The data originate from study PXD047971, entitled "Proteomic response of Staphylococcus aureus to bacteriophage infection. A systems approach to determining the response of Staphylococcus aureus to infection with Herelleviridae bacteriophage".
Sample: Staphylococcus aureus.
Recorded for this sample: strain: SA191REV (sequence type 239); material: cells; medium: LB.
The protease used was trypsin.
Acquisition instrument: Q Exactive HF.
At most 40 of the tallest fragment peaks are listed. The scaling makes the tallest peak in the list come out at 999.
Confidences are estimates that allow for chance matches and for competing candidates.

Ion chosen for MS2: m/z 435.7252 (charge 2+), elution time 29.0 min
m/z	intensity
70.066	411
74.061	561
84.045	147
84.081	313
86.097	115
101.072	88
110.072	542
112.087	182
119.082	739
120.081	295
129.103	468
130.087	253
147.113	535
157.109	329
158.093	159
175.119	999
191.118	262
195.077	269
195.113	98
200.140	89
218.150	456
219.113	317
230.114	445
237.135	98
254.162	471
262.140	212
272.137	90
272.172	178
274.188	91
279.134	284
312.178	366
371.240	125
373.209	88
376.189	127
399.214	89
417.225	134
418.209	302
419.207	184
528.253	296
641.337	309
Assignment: TQLSEHR (confidence 0.90)
Modified residues: none
Molecular formula: C35H59N13O13
Theoretical neutral mass: 869.4355 Da
Error: +0.4 ppm
Explained intensity: 39%
Precursor neutral mass: 869.436 Da
Cleavage: one end was not made by the enzyme
Residues the ladder does not order: T1-Q2, S4-E5
Annotated peaks: y_1 at 175.119, y_2 at 312.178, y_4 at 528.253, y_5 at 641.337, b_2 at 230.114, y_1-H2O at 157.109, y_1-NH3 at 158.093, a_1 at 74.061, imm E-H2O at 84.045, imm L/I at 86.097, imm Q at 101.072, imm H at 110.072, imm R-NH3 at 112.087